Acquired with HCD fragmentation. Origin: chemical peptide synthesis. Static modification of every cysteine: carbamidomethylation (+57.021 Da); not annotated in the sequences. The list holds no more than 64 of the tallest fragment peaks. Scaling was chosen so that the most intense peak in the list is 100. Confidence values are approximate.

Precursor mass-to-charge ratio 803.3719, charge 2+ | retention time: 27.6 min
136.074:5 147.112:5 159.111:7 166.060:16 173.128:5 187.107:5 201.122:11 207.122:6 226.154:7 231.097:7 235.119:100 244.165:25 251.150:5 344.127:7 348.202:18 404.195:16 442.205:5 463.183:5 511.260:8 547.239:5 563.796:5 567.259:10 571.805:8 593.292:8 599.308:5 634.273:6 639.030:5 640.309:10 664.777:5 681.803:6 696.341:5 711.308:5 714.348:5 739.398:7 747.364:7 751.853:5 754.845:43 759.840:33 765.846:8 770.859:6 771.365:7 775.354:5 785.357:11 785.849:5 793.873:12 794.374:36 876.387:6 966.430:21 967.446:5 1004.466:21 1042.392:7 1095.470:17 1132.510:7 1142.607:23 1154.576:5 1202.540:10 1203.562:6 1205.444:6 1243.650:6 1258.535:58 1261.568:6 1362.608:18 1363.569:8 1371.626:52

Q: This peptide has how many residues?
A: Residues: 13.

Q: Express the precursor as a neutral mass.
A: 1604.729 Da [(m/z − 1.00728) × 2].

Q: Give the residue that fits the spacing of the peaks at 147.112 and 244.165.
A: Delta = 97.053; match: proline (P) (residue mass 97.053).

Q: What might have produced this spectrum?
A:
- PHLYEGDNLYCPK: 99%

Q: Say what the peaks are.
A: [(136.074, "imm. Y"), (147.112, "y1+"), (207.122, "a2+"), (226.154, "y2-H2O+"), (235.119, "b2+"), (244.165, "y2+"), (251.150, "internal HL"), (348.202, "b3+"), (404.195, "y3+"), (511.260, "b4+"), (567.259, "y4+"), (640.309, "b5+"), (681.803, "b11++"), (754.845, "y12++"), (794.374, "y6+"), (966.430, "y8+"), (1095.470, "y9+"), (1202.540, "b10+"), (1258.535, "y10+"), (1371.626, "y11+")]

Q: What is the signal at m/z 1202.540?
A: Peak at m/z 1202.540, assigned b10+: the first 10 residues (PHLYEGDNLY), charge 1+.

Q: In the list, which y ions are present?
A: y1, y2, y3, y4, y6, y8, y9, y10, y11 and y12.